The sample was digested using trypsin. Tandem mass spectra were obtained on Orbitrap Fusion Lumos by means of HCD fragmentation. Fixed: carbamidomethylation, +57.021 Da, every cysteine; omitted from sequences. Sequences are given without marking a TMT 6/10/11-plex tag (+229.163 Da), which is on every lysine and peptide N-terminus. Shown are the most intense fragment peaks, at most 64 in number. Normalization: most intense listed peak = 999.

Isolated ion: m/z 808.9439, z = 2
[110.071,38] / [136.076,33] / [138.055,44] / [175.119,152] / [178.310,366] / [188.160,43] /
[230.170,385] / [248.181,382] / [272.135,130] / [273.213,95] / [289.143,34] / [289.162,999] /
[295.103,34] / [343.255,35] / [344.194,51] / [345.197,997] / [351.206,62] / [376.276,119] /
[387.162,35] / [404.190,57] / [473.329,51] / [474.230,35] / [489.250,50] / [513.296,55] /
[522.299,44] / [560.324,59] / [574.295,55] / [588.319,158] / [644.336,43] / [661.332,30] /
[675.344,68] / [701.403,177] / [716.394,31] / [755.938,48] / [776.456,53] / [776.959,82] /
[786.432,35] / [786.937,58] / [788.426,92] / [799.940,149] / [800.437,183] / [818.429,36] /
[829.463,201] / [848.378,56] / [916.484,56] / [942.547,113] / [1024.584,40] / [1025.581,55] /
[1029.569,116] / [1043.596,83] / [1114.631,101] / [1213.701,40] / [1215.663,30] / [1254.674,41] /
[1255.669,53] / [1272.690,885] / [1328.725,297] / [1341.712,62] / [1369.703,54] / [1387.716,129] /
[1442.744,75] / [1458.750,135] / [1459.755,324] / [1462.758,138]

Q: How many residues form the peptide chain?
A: Residue count: 13.

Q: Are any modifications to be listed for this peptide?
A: No, there is none to report.

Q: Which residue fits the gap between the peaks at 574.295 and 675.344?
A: The gap equals 101.049 and corresponds to threonine (T), which has a residue mass of 101.048.

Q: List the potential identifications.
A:
1. DGSVLQLTAVDNR (99%)

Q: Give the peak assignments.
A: y1 at 175.119, cleaved tag at 230.170, y2-NH3 at 272.135, y2 at 289.162, b1 at 345.197, y3-NH3 at 387.162, y3 at 404.190, b3 at 489.250, a4 at 560.324, y5 at 574.295, b4 at 588.319, y6 at 675.344, b5 at 701.403, y7 at 788.426, prec-H2O 2+ at 799.940, prec-NH3 2+ at 800.437, b6 at 829.463, y8 at 916.484, b7 at 942.547, b8-H2O at 1025.581, y9 at 1029.569, b8 at 1043.596, b9 at 1114.631, b10 at 1213.701, y11 at 1215.663, y12-H2O at 1254.674, y12-NH3 at 1255.669, y12 at 1272.690, b11 at 1328.725

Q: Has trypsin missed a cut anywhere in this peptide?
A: No missed sites.

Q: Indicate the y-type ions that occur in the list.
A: y1, y2, y3, y5, y6, y7, y8, y9, y11 and y12.

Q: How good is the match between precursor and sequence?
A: The computed m/z is 808.9439; the error is therefore 0.0 ppm.